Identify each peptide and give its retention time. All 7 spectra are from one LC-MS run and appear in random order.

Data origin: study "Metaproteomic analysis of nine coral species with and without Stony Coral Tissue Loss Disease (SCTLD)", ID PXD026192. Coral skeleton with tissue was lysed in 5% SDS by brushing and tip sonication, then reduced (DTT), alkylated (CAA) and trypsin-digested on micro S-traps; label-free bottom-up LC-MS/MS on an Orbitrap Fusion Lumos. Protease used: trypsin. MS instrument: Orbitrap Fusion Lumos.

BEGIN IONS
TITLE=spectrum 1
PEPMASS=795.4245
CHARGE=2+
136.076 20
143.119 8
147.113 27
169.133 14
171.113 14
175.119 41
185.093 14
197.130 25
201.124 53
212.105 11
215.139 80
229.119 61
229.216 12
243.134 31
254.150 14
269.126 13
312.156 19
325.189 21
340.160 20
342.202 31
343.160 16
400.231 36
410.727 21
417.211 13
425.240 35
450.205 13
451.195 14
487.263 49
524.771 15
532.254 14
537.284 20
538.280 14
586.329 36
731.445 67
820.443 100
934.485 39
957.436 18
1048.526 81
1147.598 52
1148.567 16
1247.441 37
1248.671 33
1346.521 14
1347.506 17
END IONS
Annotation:
  175.119 y1
  400.231 y3
  487.263 y4
  586.329 y5
  820.443 y7
  410.727 y7²⁺
  934.485 y8
  1048.526 y9
  524.771 y9²⁺
  1147.598 y10
  229.119 b2
  342.202 b3
  425.240 b4-H2O
  201.124 a2
  185.093 internal-SP
  197.130 internal-LT-H2O
  215.139 internal-LT
Rank 1: DLLTVNNPHVSPQR
Match probability: 0.99
Alternatives: none close
Eluted at 35.2 min

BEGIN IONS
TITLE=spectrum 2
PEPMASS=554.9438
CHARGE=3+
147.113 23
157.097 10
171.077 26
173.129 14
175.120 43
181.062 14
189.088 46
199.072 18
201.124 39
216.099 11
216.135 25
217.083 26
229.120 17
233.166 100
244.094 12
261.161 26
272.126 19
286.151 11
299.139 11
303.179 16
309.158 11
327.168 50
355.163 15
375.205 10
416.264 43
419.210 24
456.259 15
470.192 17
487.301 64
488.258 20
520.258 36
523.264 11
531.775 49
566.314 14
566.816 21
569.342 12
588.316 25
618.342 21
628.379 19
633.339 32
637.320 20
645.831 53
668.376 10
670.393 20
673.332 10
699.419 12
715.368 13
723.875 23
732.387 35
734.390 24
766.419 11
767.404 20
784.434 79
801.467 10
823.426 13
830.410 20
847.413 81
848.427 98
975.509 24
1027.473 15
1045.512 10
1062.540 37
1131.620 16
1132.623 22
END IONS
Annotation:
  175.120 y1
  303.179 y2
  416.264 y3
  487.301 y4
  618.342 y5
  732.387 y6
  847.413 y7
  975.509 y8
  488.258 y8²⁺
  1062.540 y9
  531.775 y9²⁺
  588.316 y10²⁺
  645.831 y11²⁺
  723.875 y13²⁺
  217.083 b2
  286.151 y2-NH3
  1045.512 y9-NH3
  523.264 y9-NH3²⁺
  637.320 y11-NH3²⁺
  199.072 b2-H2O
  355.163 b4-H2O
  470.192 b5-H2O
  1027.473 b10-H2O
  189.088 a2
  157.097 internal-GV
  173.129 internal-LS-CO
  201.124 internal-LS
  216.135 internal-SK
  229.120 internal-DL
  272.126 internal-GVD
Rank 1: ESGVDLSKDNMALQR
Match probability: 0.99
Alternatives: none close
Eluted at 34.4 min

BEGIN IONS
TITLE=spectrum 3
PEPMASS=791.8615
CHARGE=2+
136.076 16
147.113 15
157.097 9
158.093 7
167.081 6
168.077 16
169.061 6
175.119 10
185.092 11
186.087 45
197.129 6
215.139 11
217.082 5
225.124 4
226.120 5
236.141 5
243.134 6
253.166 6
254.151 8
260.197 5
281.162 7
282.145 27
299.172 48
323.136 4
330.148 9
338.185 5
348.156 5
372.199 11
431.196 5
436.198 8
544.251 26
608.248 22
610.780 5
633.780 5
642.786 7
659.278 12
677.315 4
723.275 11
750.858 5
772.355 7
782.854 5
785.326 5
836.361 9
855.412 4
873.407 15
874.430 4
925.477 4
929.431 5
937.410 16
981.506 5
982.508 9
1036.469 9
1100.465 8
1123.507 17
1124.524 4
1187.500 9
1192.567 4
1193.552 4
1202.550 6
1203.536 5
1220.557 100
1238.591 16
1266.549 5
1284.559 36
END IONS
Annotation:
  175.119 y1
  436.198 y3
  608.248 y5
  723.275 y6
  836.361 y7
  937.410 y8
  1100.465 y9
  1187.500 y10
  1284.559 y11
  642.786 y11²⁺
  186.087 b2
  299.172 b3
  372.199 y3-CH4SO
  544.251 y5-CH4SO
  659.278 y6-CH4SO
  873.407 y8-CH4SO
  1036.469 y9-CH4SO
  1123.507 y10-CH4SO
  1220.557 y11-CH4SO
  1266.549 y11-H2O
  610.780 y11-CH4SO²⁺
  633.780 y11-H2O²⁺
  168.077 b2-H2O
  169.061 b2-NH3
  281.162 b3-H2O
  282.145 b3-NH3
  158.093 a2
  782.854 parent-H2O²⁺
  157.097 internal-PS-CO
  167.081 internal-PS-H2O
  185.092 internal-PS
  197.129 internal-TL-H2O
  215.139 internal-TL
  330.148 internal-PSY-H2O
  348.156 internal-PSY
  677.315 internal-PSYTLD
  136.076 immonium Y
Rank 1: QGIPSYTLDGDNM[+15.9949]R
Match probability: 0.99
Alternatives: none close
Eluted at 37.7 min

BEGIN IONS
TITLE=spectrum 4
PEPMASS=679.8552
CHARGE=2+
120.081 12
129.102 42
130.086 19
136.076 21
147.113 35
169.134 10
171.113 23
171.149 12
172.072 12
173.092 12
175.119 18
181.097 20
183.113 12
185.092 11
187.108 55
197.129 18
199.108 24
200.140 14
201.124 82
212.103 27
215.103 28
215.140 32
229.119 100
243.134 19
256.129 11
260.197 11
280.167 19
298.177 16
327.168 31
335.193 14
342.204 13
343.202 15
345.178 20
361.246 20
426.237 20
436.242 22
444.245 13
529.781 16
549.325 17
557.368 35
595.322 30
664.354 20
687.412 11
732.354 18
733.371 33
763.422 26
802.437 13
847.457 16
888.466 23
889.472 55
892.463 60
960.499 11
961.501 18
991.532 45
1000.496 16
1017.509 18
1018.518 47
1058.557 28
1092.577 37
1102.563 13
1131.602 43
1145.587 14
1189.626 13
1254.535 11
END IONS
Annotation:
  147.113 y1
  260.197 y2
  361.246 y3
  557.368 y5
  888.466 y8
  1017.509 y9
  229.119 b2
  342.204 b3
  129.102 y1-H2O
  130.086 y1-NH3
  335.193 y6-NH3²⁺
  201.124 a2
  280.167 internal-PVT-H2O
  298.177 internal-PVT
Rank 1: VELESDEPVTIK
Match probability: 0.99
Alternatives: none close
Eluted at 37.8 min

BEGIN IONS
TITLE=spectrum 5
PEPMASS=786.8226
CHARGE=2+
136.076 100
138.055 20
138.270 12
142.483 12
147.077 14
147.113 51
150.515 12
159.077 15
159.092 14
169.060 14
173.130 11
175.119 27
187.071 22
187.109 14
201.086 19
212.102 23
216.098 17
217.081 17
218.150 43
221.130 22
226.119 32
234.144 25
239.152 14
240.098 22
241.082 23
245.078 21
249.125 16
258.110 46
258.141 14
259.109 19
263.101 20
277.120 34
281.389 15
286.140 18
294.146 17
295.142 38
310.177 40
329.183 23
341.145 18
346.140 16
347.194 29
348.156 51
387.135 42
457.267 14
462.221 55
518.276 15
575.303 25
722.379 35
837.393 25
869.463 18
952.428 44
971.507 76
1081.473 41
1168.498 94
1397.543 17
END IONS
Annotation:
  147.113 y1
  218.150 y2
  347.194 y3
  462.221 y4
  575.303 y5
  722.379 y6
  837.393 y7
  952.428 y8
  1081.473 y9
  1168.498 y10
  187.071 b2
  258.110 b3
  329.183 y3-H2O
  169.060 b2-H2O
  240.098 b3-H2O
  341.145 b4-CH4SO
  387.135 b4-H2O
  159.077 a2
  201.086 internal-EA
  217.081 internal-SE
  245.078 internal-ED
  263.101 internal-DF
Rank 1: EGAM[+15.9949]SEDDFIDEAK
Match probability: 0.99
Alternatives: none close
Eluted at 37.3 min

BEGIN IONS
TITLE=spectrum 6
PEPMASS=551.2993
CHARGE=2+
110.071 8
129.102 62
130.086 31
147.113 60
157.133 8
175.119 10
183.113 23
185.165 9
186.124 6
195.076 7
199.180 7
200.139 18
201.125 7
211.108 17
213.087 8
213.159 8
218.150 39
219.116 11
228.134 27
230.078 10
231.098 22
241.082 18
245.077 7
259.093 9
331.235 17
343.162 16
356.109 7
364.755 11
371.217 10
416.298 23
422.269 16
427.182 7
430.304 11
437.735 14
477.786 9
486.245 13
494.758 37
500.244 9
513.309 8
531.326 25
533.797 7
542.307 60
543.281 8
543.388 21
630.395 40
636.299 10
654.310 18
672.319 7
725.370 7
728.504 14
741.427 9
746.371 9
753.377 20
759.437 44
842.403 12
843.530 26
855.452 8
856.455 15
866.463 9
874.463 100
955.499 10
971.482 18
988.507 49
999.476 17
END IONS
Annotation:
  147.113 y1
  416.298 y3
  531.326 y4
  630.395 y5
  759.437 y6
  874.463 y7
  437.735 y7²⁺
  988.507 y8
  494.758 y8²⁺
  228.134 b2
  343.162 b3
  842.403 b7
  129.102 y1-H2O
  130.086 y1-NH3
  513.309 y4-H2O
  741.427 y6-H2O
  371.217 y6-H2O²⁺
  856.455 y7-H2O
  971.482 y8-NH3
  486.245 y8-NH3²⁺
  211.108 b2-NH3
  200.139 a2
  230.078 internal-ND
  245.077 internal-DE
  500.244 internal-EVDR
Rank 1: LNDEVDRLK
Match probability: 0.99
Alternatives: none close
Eluted at 25.4 min

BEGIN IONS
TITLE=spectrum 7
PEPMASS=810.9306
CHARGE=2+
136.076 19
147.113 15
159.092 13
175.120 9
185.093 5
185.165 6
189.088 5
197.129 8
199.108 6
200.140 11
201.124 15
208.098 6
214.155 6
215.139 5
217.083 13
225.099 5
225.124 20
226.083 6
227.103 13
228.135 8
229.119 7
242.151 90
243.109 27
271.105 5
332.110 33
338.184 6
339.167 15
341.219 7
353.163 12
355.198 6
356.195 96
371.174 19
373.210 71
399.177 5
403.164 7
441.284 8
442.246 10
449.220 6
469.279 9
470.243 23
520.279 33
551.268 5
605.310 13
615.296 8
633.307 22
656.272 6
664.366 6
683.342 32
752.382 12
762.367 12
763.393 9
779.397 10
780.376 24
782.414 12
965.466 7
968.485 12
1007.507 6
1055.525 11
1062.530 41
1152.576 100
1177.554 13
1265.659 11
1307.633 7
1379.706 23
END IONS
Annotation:
  147.113 y1
  373.210 y3
  520.279 y4
  683.342 y5
  782.414 y6
  968.485 y7
  1055.525 y8
  1152.576 y9
  1265.659 y10
  1379.706 y11
  242.151 b2
  356.195 b3
  469.279 b4
  355.198 y3-H2O
  225.124 b2-NH3
  338.184 b3-H2O
  339.167 b3-NH3
  214.155 a2
  441.284 a4
  185.093 internal-PS
  199.108 internal-PE-CO
  200.140 internal-NL-CO
  227.103 internal-PE
  228.135 internal-NL
  243.109 internal-QN
  353.163 internal-PSW-H2O
  371.174 internal-PSW
  449.220 internal-WVY
  470.243 internal-PSWV
  633.307 internal-PSWVY
  780.376 internal-PSWVYF
  136.076 immonium Y
  159.092 immonium W
Rank 1: IQNLPSWVYFPEK
Match probability: 0.99
Alternatives: none close
Eluted at 57.9 min